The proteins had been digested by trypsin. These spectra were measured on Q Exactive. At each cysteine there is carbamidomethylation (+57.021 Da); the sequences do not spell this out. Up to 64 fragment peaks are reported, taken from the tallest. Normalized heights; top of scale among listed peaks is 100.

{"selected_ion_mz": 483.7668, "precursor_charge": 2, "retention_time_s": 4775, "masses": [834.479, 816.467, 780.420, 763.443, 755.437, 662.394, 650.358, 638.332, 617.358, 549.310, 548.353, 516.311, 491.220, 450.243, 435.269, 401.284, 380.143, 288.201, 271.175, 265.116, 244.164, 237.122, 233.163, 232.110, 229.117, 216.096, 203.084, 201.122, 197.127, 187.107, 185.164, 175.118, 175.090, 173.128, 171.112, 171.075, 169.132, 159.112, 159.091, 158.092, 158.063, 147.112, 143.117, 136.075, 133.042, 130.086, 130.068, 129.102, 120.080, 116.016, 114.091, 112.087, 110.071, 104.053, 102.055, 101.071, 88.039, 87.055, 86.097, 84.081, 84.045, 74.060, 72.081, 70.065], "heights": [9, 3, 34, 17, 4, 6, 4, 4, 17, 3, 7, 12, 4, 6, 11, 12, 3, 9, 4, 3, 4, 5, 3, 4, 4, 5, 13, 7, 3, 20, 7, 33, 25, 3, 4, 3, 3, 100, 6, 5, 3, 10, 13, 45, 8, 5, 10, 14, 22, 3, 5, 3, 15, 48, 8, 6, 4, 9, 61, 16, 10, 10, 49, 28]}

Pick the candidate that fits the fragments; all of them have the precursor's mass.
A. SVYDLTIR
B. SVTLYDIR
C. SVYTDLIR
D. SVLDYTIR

Option C. Series b and y, matched ions: 5 for A, 4 for B, 7 for C and 4 for D.

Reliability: 0.99
Ions assigned:
- 175.118: y1 +R
- 288.201: y2 +I
- 401.284: y3 +L
- 516.311: y4 +D
- 617.358: y5 +T
- 780.420: y6 +Y
- 187.107: b2 +SV
- 158.092: y1-NH3
- 271.175: y2-NH3
- 159.112: a2
- 201.122: int DL-CO
- 229.117: int DL
- 237.122: int YT-CO
- 265.116: int YT
- 380.143: int YTD
- 72.081: Imm-V
- 74.060: Imm-T
- 86.097: Imm-L/I
- 88.039: Imm-D
- 112.087: Imm-R-NH3
- 136.075: Imm-Y